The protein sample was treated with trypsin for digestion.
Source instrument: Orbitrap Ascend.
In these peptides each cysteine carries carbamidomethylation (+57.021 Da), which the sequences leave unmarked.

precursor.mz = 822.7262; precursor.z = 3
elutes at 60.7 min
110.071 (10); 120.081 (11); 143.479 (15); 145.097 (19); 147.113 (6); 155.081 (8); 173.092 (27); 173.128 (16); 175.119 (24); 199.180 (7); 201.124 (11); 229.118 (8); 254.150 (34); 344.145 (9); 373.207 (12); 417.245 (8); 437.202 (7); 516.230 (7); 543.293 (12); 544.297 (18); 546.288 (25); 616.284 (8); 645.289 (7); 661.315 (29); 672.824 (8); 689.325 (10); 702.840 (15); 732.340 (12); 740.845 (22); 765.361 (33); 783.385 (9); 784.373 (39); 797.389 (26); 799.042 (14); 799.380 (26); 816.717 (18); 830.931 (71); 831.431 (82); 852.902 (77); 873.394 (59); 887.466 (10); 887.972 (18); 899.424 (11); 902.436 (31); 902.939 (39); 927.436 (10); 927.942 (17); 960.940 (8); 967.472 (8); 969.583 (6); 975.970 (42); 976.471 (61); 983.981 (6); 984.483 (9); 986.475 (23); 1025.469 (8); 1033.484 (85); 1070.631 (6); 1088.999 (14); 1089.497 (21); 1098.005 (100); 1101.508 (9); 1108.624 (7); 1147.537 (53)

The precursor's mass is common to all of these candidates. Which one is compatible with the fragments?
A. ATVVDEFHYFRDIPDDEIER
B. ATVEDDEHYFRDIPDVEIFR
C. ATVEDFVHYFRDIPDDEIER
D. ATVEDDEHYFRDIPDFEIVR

Select C (ATVEDFVHYFRDIPDDEIER). The matched b and y ions number 19 for A, 7 for B, 23 for C and 7 for D.

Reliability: 99%
Interpreted peaks: 175.119 -> y1, 417.245 -> y3, 546.288 -> y4, 661.315 -> y5, 873.394 -> y7, 437.202 -> y7²⁺, 986.475 -> y8, 1101.508 -> y9, 702.840 -> y11²⁺, 784.373 -> y12²⁺, 852.902 -> y13²⁺, 902.436 -> y14²⁺, 975.970 -> y15²⁺, 1033.484 -> y16²⁺, 1098.005 -> y17²⁺, 1147.537 -> y18²⁺, 765.361 -> y18³⁺, 799.042 -> y19³⁺, 173.092 -> b2, 516.230 -> b5, 899.424 -> b8, 740.845 -> b12²⁺, 797.389 -> b13²⁺, 960.940 -> b16²⁺, 1025.469 -> b17²⁺, 1088.999 -> y17-H2O²⁺, 1089.497 -> y17-NH3²⁺, 155.081 -> b2-H2O, 254.150 -> b3-H2O, 645.289 -> b6-H2O, 732.340 -> b12-NH3²⁺, 145.097 -> a2, 816.717 -> parent-H2O³⁺, 173.128 -> internal TV-CO, 201.124 -> internal TV, 229.118 -> internal VE, 344.145 -> internal VED, 110.071 -> imm. H, 120.081 -> imm. F, 799.380 -> y19³⁺ isotope, 902.939 -> y14²⁺ isotope, 976.471 -> y15²⁺ isotope